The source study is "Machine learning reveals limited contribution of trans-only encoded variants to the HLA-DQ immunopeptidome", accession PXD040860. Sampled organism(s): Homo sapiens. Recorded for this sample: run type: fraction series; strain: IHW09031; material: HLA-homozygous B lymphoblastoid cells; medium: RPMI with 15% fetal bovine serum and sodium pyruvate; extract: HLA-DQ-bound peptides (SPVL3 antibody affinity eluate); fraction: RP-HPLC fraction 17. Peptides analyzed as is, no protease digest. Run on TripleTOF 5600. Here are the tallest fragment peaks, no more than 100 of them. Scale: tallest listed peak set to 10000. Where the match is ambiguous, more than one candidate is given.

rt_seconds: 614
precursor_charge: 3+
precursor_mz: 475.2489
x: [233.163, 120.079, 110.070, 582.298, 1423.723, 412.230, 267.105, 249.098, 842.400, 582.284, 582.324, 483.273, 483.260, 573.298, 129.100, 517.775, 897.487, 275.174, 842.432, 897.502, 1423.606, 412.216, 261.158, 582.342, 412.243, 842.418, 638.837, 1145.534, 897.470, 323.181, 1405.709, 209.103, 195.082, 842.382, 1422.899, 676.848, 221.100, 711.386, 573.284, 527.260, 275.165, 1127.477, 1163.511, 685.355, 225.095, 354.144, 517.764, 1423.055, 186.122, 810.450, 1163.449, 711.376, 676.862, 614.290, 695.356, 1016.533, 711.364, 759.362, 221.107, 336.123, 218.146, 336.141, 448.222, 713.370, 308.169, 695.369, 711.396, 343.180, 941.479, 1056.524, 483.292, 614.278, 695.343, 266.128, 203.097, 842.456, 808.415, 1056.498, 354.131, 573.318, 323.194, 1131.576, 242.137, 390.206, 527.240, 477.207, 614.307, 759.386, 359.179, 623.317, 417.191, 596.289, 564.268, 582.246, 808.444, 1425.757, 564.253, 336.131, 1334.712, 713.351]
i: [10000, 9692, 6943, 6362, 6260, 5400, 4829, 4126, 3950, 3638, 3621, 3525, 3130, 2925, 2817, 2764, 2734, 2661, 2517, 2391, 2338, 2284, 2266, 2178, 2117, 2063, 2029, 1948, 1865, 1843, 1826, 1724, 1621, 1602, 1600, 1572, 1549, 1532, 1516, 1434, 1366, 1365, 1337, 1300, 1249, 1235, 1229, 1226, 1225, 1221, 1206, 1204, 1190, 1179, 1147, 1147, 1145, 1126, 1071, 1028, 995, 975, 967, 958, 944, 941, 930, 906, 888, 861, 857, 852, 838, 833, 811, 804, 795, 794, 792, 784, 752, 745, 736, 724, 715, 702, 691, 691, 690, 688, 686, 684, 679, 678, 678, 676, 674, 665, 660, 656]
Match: FIEHSVEVAHGKA [almost certain]
Modified residues: none
Elemental formula: C64H98N18O19
Precursor mass error: -0.5 ppm
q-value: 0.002
From protein: Lysosomal-associated transmembrane protein 5 (LAPTM5, Q13571)
Protein's organism: Homo sapiens
Observed mass: 1422.725 Da
Explained peaks: imm H at 110.070; imm F at 120.079; internal-GK at 186.122; internal-AH at 209.103; y2 at 218.146; internal-HS at 225.095; a2 at 233.163; y5(2+) at 242.137; internal-EH-H2O at 249.098; b2 at 261.158; internal-AHG at 266.128; internal-EH at 267.105; y3 at 275.174; internal-VAH at 308.169; internal-HGK at 323.181; internal-EHS-H2O at 336.131; internal-EHS at 354.144; b3 at 390.206; y4 at 412.230; y5 at 483.273; y10(2+) at 517.775; b4 at 527.260; y11-H2O(2+) at 573.284; y11(2+) at 582.298; y6 at 582.342; b5-H2O at 596.289; b5 at 614.290; y12(2+) at 638.837; b6-H2O at 695.356; y7 at 711.376; b6 at 713.370; y8 at 810.450; b7 at 842.400; y9 at 897.487; b8 at 941.479; y10-H2O at 1016.533; b10-H2O at 1131.576; y11-H2O at 1145.534; b12 at 1334.712; precursor at 1423.723